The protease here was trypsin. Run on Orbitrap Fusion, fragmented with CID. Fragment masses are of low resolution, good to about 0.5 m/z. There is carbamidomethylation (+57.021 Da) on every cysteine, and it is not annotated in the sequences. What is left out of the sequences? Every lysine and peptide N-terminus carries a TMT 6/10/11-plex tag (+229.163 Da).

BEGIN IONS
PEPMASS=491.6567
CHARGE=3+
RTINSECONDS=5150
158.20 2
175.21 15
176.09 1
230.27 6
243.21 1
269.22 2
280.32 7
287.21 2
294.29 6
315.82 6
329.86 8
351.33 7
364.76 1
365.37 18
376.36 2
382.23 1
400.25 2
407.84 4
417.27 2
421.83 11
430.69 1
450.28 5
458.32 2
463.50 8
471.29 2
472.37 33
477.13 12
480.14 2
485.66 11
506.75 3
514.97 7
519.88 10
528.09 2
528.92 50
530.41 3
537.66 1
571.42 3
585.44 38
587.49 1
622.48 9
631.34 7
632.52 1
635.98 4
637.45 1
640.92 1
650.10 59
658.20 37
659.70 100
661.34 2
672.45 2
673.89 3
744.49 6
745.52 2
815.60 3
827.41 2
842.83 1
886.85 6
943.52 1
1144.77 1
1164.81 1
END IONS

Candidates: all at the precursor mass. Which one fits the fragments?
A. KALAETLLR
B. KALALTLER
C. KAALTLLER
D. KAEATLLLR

Candidate C, KAALTLLER. Tally of matched b and y ions: 14 for A, 17 for B, 21 for C and 10 for D.

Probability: 0.99
Fragment ions:
158.20 → y1-NH3
175.21 → y1
294.29 → b1^2
329.86 → b2^2
365.37 → b3^2
417.27 → y3
421.83 → b4^2
463.50 → b5-H2O^2
472.37 → b5^2
485.66 → parent-H2O^3
519.88 → b6-H2O^2
528.92 → b6^2
530.41 → y4
585.44 → b7^2
631.34 → y5
632.52 → y5 isotope
650.10 → b8^2
658.20 → b2
744.49 → y6
745.52 → y6 isotope
815.60 → y7